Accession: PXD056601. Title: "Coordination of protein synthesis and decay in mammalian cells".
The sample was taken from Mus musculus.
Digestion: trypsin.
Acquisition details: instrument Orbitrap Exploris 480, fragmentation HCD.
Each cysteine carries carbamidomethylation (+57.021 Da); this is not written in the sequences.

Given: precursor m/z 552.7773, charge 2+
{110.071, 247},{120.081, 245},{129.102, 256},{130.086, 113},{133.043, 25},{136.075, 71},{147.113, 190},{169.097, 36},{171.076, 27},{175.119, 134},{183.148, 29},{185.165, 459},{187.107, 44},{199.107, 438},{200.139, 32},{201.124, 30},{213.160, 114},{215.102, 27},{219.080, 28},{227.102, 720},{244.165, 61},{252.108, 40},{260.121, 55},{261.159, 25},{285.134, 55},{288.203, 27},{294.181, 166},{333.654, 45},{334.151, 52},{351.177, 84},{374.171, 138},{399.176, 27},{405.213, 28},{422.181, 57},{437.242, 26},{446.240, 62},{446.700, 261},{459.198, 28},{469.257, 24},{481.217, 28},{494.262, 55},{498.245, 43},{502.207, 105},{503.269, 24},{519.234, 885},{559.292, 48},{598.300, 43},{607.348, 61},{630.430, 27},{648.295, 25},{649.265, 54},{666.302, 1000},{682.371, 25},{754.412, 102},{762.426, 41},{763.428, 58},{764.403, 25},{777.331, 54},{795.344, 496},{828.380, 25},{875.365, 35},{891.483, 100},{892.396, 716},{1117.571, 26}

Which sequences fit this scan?
- VLPEFPSCR, 99%

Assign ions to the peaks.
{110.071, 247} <n/a>,{120.081, 245} <immonium F>,{129.102, 256} <n/a>,{130.086, 113} <n/a>,{133.043, 25} <immonium C(cam)>,{136.075, 71} <n/a>,{147.113, 190} <n/a>,{169.097, 36} <n/a>,{171.076, 27} <n/a>,{175.119, 134} <y1>,{183.148, 29} <n/a>,{185.165, 459} <a2>,{187.107, 44} <n/a>,{199.107, 438} <PE-CO internal>,{200.139, 32} <n/a>,{201.124, 30} <n/a>,{213.160, 114} <b2>,{215.102, 27} <n/a>,{219.080, 28} <n/a>,{227.102, 720} <PE internal>,{244.165, 61} <n/a>,{252.108, 40} <n/a>,{260.121, 55} <y4++>,{261.159, 25} <n/a>,{285.134, 55} <n/a>,{288.203, 27} <n/a>,{294.181, 166} <n/a>,{333.654, 45} <y5++>,{334.151, 52} <n/a>,{351.177, 84} <n/a>,{374.171, 138} <PEF internal>,{399.176, 27} <n/a>,{405.213, 28} <n/a>,{422.181, 57} <y3>,{437.242, 26} <n/a>,{446.240, 62} <n/a>,{446.700, 261} <y7++>,{459.198, 28} <n/a>,{469.257, 24} <n/a>,{481.217, 28} <n/a>,{494.262, 55} <n/a>,{498.245, 43} <n/a>,{502.207, 105} <y4-NH3>,{503.269, 24} <n/a>,{519.234, 885} <y4>,{559.292, 48} <n/a>,{598.300, 43} <n/a>,{607.348, 61} <n/a>,{630.430, 27} <n/a>,{648.295, 25} <y5-H2O>,{649.265, 54} <n/a>,{666.302, 1000} <y5>,{682.371, 25} <n/a>,{754.412, 102} <n/a>,{762.426, 41} <n/a>,{763.428, 58} <n/a>,{764.403, 25} <n/a>,{777.331, 54} <y6-H2O>,{795.344, 496} <y6>,{828.380, 25} <n/a>,{875.365, 35} <y7-NH3>,{891.483, 100} <n/a>,{892.396, 716} <y7>,{1117.571, 26} <n/a>

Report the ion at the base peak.
What appears at m/z 666.302 is y5, namely the last 5 residues (FPSCR), charge 1+.

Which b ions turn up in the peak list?
b2.

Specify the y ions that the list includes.
y1, y3, y4, y5, y6 and y7.